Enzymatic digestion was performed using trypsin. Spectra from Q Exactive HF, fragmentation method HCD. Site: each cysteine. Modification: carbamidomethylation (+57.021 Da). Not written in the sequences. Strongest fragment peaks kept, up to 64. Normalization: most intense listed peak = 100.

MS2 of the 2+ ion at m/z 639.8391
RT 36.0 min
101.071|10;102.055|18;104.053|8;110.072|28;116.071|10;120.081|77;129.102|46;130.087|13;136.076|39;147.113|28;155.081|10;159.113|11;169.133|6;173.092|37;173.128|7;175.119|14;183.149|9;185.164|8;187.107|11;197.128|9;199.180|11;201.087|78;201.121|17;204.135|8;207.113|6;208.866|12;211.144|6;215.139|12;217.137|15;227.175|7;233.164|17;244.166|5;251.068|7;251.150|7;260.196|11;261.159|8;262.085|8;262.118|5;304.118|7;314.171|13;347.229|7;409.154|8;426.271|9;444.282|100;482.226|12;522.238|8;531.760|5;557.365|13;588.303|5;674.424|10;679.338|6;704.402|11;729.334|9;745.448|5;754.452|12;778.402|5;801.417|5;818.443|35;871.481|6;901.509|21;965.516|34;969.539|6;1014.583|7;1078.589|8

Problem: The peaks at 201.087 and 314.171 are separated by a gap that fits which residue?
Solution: A gap of 113.084 fits leucine or isoleucine (L/I), residue mass 113.084.

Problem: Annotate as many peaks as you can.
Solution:
mz,ion
147.113,y1
260.196,y2
347.229,y3
444.282,y4
557.365,y5
704.402,y6
818.443,y7
965.516,y8
1078.589,y9
201.087,b2
314.171,b3
129.102,y1-H2O
130.087,y1-NH3
426.271,y4-H2O
801.417,y7-NH3
901.509,y8-CH4SO
173.092,a2
183.149,int(IP-CO)
211.144,int(IP)
233.164,int(IF-CO)
261.159,int(IF)
262.085,int(NM[+15.9949])
262.118,int(FN)
409.154,int(FNM[+15.9949])
522.238,int(IFNM[+15.9949])
102.055,imm. E
104.053,imm. M
120.081,imm. F

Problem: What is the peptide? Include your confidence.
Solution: AEIFNM[+15.9949]IPSLK
Confidence: secure